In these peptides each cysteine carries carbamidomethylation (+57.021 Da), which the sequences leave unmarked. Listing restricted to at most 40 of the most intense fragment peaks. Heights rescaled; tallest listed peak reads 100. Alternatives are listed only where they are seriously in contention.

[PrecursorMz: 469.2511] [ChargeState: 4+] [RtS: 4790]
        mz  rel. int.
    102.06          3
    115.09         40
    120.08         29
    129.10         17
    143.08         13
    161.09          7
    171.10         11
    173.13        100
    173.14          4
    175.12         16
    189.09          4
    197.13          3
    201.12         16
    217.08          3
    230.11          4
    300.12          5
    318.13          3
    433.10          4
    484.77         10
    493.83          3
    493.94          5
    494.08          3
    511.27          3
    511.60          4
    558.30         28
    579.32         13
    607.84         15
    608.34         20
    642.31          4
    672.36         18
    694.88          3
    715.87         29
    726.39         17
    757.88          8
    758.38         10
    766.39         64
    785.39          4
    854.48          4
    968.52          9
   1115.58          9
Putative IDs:
#1 AASITSEVFNKFFKER, confident
Modified residues: none | Formula: C86H132N22O25 | Monoisotopic mass: 1872.9734 Da | Precursor mass error: +1.0 ppm | Matched intensity: 90% | Bonds covered: 12 of 15 | Species: Homo sapiens | Measured neutral mass: 1872.975 Da
Annotated peaks:
| m/z | ion |
|---|---|
| 175.12 | y1 +R |
| 579.32 | y4 +FKE |
| 726.39 | y5 +F |
| 854.48 | y6 +K |
| 968.52 | y7 +N |
| 484.77 | y7 2+ |
| 1115.58 | y8 +F |
| 558.30 | y8 2+ |
| 607.84 | y9 2+ +V |
| 672.36 | y10 2+ +E |
| 715.87 | y11 2+ +S |
| 766.39 | y12 2+ +T |
| 511.27 | y12 3+ |
| 143.08 | b2 +AA |
| 230.11 | b3 +S |
| 757.88 | y12-NH3 2+ |
| 642.31 | b7-H2O |
| 115.09 | a2 |
| 161.09 | int(TS-CO) |
| 173.13 | int(SI-CO) |
| 189.09 | int(TS) |
| 201.12 | int(SI) |
| 217.08 | int(SE) |
| 300.12 | int(TSE-H2O) |
| 318.13 | int(TSE) |
| 102.06 | imm(E) |
| 120.08 | imm(F) |
| 511.60 | y12 3+ M+1 |
| 608.34 | y9 2+ M+1 |
| 758.38 | y12-NH3 2+ M+1 |

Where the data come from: Species of origin: Homo sapiens. Sample conditions: clinical group: acute myeloid leukemia; method: Q Exactive LC-MS/MS. Cleaved with trypsin. Fragmentation was done with HCD.